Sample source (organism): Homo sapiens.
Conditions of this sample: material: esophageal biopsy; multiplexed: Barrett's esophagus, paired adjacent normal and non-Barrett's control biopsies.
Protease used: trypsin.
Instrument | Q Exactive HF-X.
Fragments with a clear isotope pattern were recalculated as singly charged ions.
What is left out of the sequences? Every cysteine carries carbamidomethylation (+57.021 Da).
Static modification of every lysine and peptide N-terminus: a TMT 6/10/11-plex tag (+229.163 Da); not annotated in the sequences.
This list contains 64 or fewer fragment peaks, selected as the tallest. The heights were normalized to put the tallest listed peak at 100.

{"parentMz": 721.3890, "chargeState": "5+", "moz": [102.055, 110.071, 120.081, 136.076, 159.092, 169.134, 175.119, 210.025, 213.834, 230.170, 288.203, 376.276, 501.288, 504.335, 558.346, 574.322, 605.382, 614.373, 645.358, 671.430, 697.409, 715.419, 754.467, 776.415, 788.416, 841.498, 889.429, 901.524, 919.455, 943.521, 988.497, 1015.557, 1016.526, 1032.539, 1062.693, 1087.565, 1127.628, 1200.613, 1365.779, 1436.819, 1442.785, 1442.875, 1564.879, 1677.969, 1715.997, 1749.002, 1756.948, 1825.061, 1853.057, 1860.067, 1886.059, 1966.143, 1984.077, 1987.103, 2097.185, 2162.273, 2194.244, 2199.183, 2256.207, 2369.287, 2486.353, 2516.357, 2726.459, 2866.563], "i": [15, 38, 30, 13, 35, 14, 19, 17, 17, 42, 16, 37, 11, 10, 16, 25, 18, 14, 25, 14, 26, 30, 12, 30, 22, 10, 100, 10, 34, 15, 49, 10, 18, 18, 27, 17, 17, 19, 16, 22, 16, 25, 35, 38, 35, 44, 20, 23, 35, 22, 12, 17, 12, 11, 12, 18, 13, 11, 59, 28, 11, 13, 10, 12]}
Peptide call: CLAAEDVVFIGPDTHAIQAMGDKIESK
How sure: 0.99
Not ruled out: none in contention
Modifications: only the fixed ones
Calculated mass: 3601.9093 Da
Precursor mass error: -0.2 ppm
Matched intensity: 50%
Bonds covered: 17 of 26
From protein: Propionyl-CoA carboxylase alpha chain, mitochondrial (PCCA, P05165)
Organism: Homo sapiens
Identified fragments:
102.055,imm E
110.071,imm H
120.081,imm F
230.170,whole tag
376.276,y1
574.322,b3
645.358,b4
715.419,int(DKIE)
889.429,b6
988.497,b7
1062.693,y5
1087.565,b8
1365.779,y8
1436.819,y9
1564.879,y10
1677.969,y11
1749.002,y12
1886.059,y13
1987.103,y14
2199.183,y16
2256.207,y17
2369.287,y18
2516.357,y19